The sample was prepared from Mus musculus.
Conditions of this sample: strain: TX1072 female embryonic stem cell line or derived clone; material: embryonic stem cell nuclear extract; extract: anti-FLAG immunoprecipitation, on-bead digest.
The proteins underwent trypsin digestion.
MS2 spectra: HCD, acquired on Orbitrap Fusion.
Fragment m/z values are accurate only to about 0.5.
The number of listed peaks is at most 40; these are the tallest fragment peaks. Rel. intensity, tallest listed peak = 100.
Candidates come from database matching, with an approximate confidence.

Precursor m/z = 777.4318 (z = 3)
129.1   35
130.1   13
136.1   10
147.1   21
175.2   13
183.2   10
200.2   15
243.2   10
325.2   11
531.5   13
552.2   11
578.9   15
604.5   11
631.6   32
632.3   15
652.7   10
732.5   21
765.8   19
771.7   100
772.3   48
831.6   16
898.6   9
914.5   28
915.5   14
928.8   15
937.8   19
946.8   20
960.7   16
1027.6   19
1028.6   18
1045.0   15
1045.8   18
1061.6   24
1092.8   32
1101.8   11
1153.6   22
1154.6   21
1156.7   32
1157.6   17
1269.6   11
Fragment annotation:
129.1	y_1-H2O
147.1	y_1
183.2	b_2-H2O
531.5	y_9++
578.9	b_10++ or y_10-H2O++
604.5	y_5
652.7	y_11++
732.5	y_6
771.7	parent-H2O+++
831.6	y_7
914.5	b_8
915.5	b_8 iso1
928.8	b_16++
960.7	y_8
1027.6	b_9
1061.6	y_9
1092.8	b_19++
1156.7	b_10
1157.6	b_10 iso1
1269.6	b_11
Match: EAERVSLELELTEVKESLKK - near certain
Modifications: none
Calculated mass: 2329.2741 Da
Mass error: -0.2 ppm
Share of listed intensity explained: 57%
Protein match: Actin filament-associated protein 1 (Afap1, Q80YS6)
Position in protein: 627-646
Organism: Mus musculus
Order taken from the database: E1-E8, S17-K19